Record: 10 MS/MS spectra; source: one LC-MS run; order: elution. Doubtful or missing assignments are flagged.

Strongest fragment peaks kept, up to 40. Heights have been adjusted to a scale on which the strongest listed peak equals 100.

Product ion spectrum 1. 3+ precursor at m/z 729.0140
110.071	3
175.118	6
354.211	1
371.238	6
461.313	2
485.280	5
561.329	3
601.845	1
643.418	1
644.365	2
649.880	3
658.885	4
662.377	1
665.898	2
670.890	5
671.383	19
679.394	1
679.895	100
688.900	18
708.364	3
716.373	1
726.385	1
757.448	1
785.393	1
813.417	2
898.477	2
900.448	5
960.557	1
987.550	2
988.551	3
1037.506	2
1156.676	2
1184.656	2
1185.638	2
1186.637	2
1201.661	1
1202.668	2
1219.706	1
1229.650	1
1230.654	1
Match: [TMTpro]-AGAGM[Oxidation]ITQHSSTAS[Phospho]PVNR
Confidence in the match: more likely than not, 80%
Other contenders: [TMTpro]-AGAGM[Oxidation]ITQHSST[Phospho]ASPVNR, less likely, 5%; something else, less likely, 15%
Too few site-determining ions to place the modification firmly.
Precursor neutral mass: 2184.020 Da
Fragment assignments, assuming the first: 110.071 [immonium H] | 175.118 [y1] | 485.280 [y4] | 561.329 [b4] | 644.365 [b5-CH4SO] | 708.364 [b5] | 726.385 [y7-H3PO4] | 757.448 [b6-CH4SO] | 813.417 [y8-H3PO4] | 900.448 [y9-H3PO4] | 1037.506 [y10-H3PO4]

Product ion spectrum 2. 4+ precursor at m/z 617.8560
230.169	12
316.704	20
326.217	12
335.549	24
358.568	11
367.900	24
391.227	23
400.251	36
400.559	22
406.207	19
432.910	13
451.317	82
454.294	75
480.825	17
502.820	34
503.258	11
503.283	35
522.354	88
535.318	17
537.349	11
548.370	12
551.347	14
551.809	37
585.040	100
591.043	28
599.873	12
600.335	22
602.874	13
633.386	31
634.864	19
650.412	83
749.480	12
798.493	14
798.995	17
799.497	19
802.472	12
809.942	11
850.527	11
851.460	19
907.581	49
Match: [TMTpro]-SK[TMTpro]T[Phospho]PPPPPQTVQAK[TMTpro]
Confidence in the match: more likely than not, 70%
Other contenders: [TMTpro]-S[Phospho]K[TMTpro]TPPPPPQTVQAK[TMTpro], less likely, 30%
Too few site-determining ions to place the modification firmly.
Precursor neutral mass: 2467.395 Da
Fragment assignments, assuming the first: 451.317 [y1] | 454.294 [b3-H3PO4 2+] | 502.820 [b4-H3PO4 2+] | 503.283 [b3 2+] | 522.354 [y2] | 551.347 [b5-H3PO4 2+] | 551.809 [b4 2+] | 599.873 [b6-H3PO4 2+] | 600.335 [b5 2+] | 633.386 [y3-NH3] | 650.412 [y3] | 749.480 [y4] | 809.942 [b9 2+] | 850.527 [y5] | 851.460 [b10-H2O 2+] | 907.581 [b3-H3PO4]

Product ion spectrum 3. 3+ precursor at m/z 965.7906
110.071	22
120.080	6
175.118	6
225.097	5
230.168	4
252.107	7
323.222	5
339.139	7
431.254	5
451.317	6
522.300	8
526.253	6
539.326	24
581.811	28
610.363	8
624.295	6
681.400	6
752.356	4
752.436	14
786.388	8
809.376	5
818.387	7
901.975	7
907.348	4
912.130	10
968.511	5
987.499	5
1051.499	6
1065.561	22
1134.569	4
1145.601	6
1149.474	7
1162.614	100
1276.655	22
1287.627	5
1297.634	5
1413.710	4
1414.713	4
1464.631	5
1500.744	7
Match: [TMTpro]-GS[Phospho]M[Oxidation]SSGLEFVSHNPPSEAAAPPVAR
Confidence in the match: more likely than not, 75%
Other contenders: [TMTpro]-GSM[Oxidation]S[Phospho]SGLEFVSHNPPSEAAAPPVAR, less likely, 10%; [TMTpro]-GSM[Oxidation]SS[Phospho]GLEFVSHNPPSEAAAPPVAR, less likely, 10%
Too few site-determining ions to place the modification firmly.
Precursor neutral mass: 2894.350 Da
Fragment assignments, assuming the first: 110.071 [immonium H] | 120.080 [immonium F] | 175.118 [y1] | 225.097 [int SH] | 252.107 [int HN] | 339.139 [int SHN] | 431.254 [b2-H3PO4] | 522.300 [y5-NH3] | 539.326 [y5] | 581.811 [y12 2+] | 610.363 [y6] | 681.400 [y7] | 752.356 [b5-H3PO4] | 752.436 [y8] | 809.376 [b6-H3PO4] | 818.387 [b13-H3PO4 2+] | 907.348 [b6] | 968.511 [y10] | 1051.499 [b8-H3PO4] | 1065.561 [y11] | 1149.474 [b8] | 1162.614 [y12] | 1276.655 [y13] | 1297.634 [b10-H3PO4] | 1413.710 [y14] | 1414.713 [y14 13C] | 1464.631 [b11-H2O] | 1500.744 [y15]

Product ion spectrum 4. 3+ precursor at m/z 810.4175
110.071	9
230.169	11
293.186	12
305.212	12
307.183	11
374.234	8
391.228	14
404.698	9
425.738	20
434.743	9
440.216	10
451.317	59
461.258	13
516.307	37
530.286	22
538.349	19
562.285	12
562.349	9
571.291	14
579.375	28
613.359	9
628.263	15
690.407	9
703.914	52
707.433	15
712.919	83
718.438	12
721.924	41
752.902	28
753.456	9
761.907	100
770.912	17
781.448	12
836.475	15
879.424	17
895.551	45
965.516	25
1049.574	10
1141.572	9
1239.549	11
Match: [TMTpro]-AAS[Phospho]PPASASDLIEQQQK[TMTpro]
Confidence in the match: highly likely, 85%
Other contenders: something else, less likely, 15%
Modifications: a TMTpro tag on the N-terminus, phosphorylation on S3 and a TMTpro tag on K17; Calculated monoisotopic mass: 2428.2496 Da; Matched intensity: 26%; Backbone bonds with an ion: 5 of 16; Precursor neutral mass: 2428.231 Da
Fragment assignments: 305.212 [tag ion] | 451.317 [y1] | 516.307 [b3-H3PO4] | 562.349 [y2-NH3] | 579.375 [y2] | 613.359 [b4-H3PO4] | 690.407 [y3-NH3] | 707.433 [y3] | 781.448 [b6-H3PO4] | 879.424 [b6] | 1141.572 [b10-H3PO4] | 1239.549 [b10]

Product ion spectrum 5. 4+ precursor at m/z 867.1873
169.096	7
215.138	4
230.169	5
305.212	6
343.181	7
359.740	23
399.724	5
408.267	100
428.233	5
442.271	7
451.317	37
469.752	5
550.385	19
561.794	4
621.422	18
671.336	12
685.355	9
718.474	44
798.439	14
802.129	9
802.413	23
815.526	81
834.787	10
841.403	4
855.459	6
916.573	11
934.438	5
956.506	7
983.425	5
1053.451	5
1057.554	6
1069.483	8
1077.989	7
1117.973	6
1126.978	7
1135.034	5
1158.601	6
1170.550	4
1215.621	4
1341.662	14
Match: [TMTpro]-HNELGTTTGGS[Phospho]PENGEGTELAITPPAVK[TMTpro]
Confidence in the match: highly likely, 95%
Other contenders: nothing close
Modifications: a TMTpro tag on the N-terminus, phosphorylation on S11 and a TMTpro tag on K28; Calculated monoisotopic mass: 3464.7322 Da; Matched intensity: 88%; Backbone bonds with an ion: 16 of 27; Precursor neutral mass: 3464.720 Da
Fragment assignments: 169.096 [int PA] | 215.138 [int IT] | 305.212 [tag ion] | 343.181 [b3 2+] | 359.740 [y4 2+] | 399.724 [b4 2+] | 408.267 [y5 2+] | 428.233 [b5 2+] | 442.271 [b1] | 451.317 [y1] | 469.752 [b6-H2O 2+] | 550.385 [y2] | 621.422 [y3] | 671.336 [b11-H3PO4 2+] | 685.355 [b3] | 718.474 [y4] | 798.439 [b4] | 815.526 [y5] | 841.403 [b14-H3PO4 2+] | 855.459 [b5] | 916.573 [y6] | 934.438 [b16-H3PO4 2+] | 956.506 [b6] | 983.425 [b16 2+] | 1053.451 [b18-H2O 2+] | 1057.554 [b7] | 1077.989 [b19-H3PO4 2+] | 1117.973 [b19-H2O 2+] | 1126.978 [b19 2+] | 1158.601 [b8] | 1215.621 [b9] | 1341.662 [b11-H3PO4]

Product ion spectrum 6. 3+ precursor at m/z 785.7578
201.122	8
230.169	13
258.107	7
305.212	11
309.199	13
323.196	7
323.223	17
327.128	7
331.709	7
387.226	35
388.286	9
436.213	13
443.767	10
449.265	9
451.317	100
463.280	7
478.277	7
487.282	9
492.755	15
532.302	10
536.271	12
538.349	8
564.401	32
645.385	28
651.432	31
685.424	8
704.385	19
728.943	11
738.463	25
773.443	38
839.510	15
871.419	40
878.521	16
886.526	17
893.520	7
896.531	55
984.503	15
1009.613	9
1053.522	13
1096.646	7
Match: [TMTpro]-TGS[Phospho]LQLSSTSIGTSSLK[TMTpro]
Confidence in the match: highly likely, 95%
Other contenders: nothing close
Modifications: a TMTpro tag on the N-terminus, phosphorylation on S3 and a TMTpro tag on K17; Calculated monoisotopic mass: 2354.2591 Da; Matched intensity: 66%; Backbone bonds with an ion: 11 of 16; Precursor neutral mass: 2354.252 Da
Fragment assignments: 201.122 [int LS] | 305.212 [tag ion] | 451.317 [y1] | 463.280 [b2] | 532.302 [b3-H3PO4] | 564.401 [y2] | 645.385 [b4-H3PO4] | 651.432 [y3] | 738.463 [y4] | 773.443 [b5-H3PO4] | 839.510 [y5] | 871.419 [b5] | 878.521 [y6-H2O] | 886.526 [b6-H3PO4] | 896.531 [y6] | 984.503 [b6] | 1009.613 [y7] | 1053.522 [b7-H2O] | 1096.646 [y8]

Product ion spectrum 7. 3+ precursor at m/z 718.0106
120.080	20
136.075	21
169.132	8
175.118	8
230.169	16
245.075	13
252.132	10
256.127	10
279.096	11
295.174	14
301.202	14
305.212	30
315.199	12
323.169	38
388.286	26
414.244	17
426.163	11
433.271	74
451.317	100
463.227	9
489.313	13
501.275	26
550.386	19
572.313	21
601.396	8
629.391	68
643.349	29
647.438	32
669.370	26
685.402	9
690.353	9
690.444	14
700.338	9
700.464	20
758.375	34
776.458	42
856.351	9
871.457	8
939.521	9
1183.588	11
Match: [TMTpro]-QPVFYDELDAASGS[Phospho]LR
Confidence in the match: highly likely, 85%
Other contenders: [TMTpro]-QPVFYDELDAAS[Phospho]GSLR, less likely, 5%
Too few site-determining ions to place the modification firmly.
Modifications: a TMTpro tag on the N-terminus and phosphorylation on S14; Calculated monoisotopic mass: 2151.0210 Da; Matched intensity: 54%; Backbone bonds with an ion: 7 of 15; Precursor neutral mass: 2151.010 Da
Fragment assignments, assuming the first: 120.080 [immonium F] | 136.075 [immonium Y] | 175.118 [y1] | 245.075 [int DE] | 279.096 [int YD] | 305.212 [tag ion] | 414.244 [y4-H3PO4] | 426.163 [int FYD] | 433.271 [b1] | 501.275 [y5-H3PO4] | 572.313 [y6-H3PO4] | 601.396 [a3] | 629.391 [b3] | 643.349 [y7-H3PO4] | 758.375 [y8-H3PO4] | 776.458 [b4] | 856.351 [y8] | 871.457 [y9-H3PO4] | 939.521 [b5] | 1183.588 [b7]

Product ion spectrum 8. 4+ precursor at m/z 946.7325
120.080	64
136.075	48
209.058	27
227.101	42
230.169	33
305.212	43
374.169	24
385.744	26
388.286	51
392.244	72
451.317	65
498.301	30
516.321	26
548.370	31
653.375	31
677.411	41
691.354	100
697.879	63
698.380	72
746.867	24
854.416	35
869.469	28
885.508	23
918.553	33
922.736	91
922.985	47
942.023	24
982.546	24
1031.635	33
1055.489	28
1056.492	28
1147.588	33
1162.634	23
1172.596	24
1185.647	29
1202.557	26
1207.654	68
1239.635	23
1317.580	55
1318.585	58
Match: [TMTpro]-SALTIQLIQNHFVDEYDPT[Phospho]IEDSYRK[TMTpro]
Confidence in the match: highly likely, 90%
Other contenders: nothing close
Modifications: a TMTpro tag on the N-terminus, phosphorylation on T19 and a TMTpro tag on K26; Calculated monoisotopic mass: 3782.9054 Da; Matched intensity: 39%; Backbone bonds with an ion: 8 of 25; Precursor neutral mass: 3782.901 Da
Fragment assignments: 120.080 [immonium F] | 136.075 [immonium Y] | 305.212 [tag ion] | 385.744 [y3 2+] | 392.244 [b1] | 451.317 [y1] | 548.370 [a3] | 677.411 [b4] | 697.879 [y9-H3PO4 2+] | 698.380 [y9-H3PO4 2+ 13C] | 746.867 [y9 2+] | 885.508 [b13 2+] | 918.553 [b6] | 1031.635 [b7]

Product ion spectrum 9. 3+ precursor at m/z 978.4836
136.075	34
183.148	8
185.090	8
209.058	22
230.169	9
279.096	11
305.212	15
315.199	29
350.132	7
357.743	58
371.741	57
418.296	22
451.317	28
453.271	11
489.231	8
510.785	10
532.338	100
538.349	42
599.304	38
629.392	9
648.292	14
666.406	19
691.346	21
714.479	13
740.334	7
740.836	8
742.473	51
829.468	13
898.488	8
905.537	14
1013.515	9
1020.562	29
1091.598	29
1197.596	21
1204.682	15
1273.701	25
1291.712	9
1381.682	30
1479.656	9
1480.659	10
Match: [TMTpro]-INPIYDALSYPSPSDS[Phospho]YQSK[TMTpro]
Confidence in the match: highly likely, 95%
Other contenders: [TMTpro]-INPIYDALSYPSPS[Phospho]DSYQSK[TMTpro], less likely, 5%
Too few site-determining ions to place the modification firmly.
Modifications: a TMTpro tag on the N-terminus, phosphorylation on S16 and a TMTpro tag on K20; Calculated monoisotopic mass: 2932.4393 Da; Matched intensity: 77%; Backbone bonds with an ion: 15 of 19; Precursor neutral mass: 2932.429 Da
Fragment assignments, assuming the first: 136.075 [immonium Y] | 185.090 [int PS] | 279.096 [int YD] | 305.212 [tag ion] | 350.132 [int YDA] | 418.296 [b1] | 451.317 [y1] | 489.231 [int PIYD] | 532.338 [b2] | 538.349 [y2] | 599.304 [y8-H3PO4 2+] | 629.392 [b3] | 648.292 [y8 2+] | 666.406 [y3] | 691.346 [y10-H3PO4 2+] | 714.479 [a4] | 740.334 [y10 2+] | 740.836 [y10 2+ 13C] | 742.473 [b4] | 829.468 [y4] | 898.488 [y5-H3PO4] | 905.537 [b5] | 1013.515 [y6-H3PO4] | 1020.562 [b6] | 1091.598 [b7] | 1197.596 [y8-H3PO4] | 1204.682 [b8] | 1273.701 [b9-H2O] | 1291.712 [b9] | 1381.682 [y10-H3PO4] | 1479.656 [y10] | 1480.659 [y10 13C]

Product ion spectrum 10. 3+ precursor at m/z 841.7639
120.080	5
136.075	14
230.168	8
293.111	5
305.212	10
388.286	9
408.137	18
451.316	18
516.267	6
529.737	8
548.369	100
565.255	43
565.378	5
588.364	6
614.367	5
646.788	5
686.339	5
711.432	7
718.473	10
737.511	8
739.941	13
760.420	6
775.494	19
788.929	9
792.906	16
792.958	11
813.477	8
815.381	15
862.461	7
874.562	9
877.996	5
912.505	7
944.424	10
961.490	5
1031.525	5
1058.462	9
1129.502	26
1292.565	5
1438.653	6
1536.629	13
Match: [TMTpro]-S[Phospho]TLEENAYEDIVGGLPK[TMTpro]
Confidence in the match: about even, 60%
Other contenders: [TMTpro]-ST[Phospho]LEENAYEDIVGGLPK[TMTpro], about even, 40%
Too few site-determining ions to place the modification firmly.
Precursor neutral mass: 2522.270 Da
Fragment assignments, assuming the first: 136.075 [immonium Y] | 293.111 [int YE] | 305.212 [tag ion] | 408.137 [int YED] | 451.316 [y1] | 548.369 [y2] | 588.364 [b3-H3PO4] | 686.339 [b3] | 718.473 [y4] | 775.494 [y5] | 815.381 [b4] | 874.562 [y6] | 944.424 [b5] | 1031.525 [b7-H3PO4] | 1058.462 [b6] | 1129.502 [b7] | 1292.565 [b8] | 1438.653 [b10-H3PO4] | 1536.629 [b10]

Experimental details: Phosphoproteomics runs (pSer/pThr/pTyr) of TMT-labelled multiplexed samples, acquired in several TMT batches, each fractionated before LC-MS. TMT-labelled peptides enriched for phosphopeptides (pS/pT/pY), fractionated, analysed by LC-MS with a 180 min gradient. The sample: fraction: 6. Proteolytic enzyme: trypsin. Note that fragmentation was by HCD.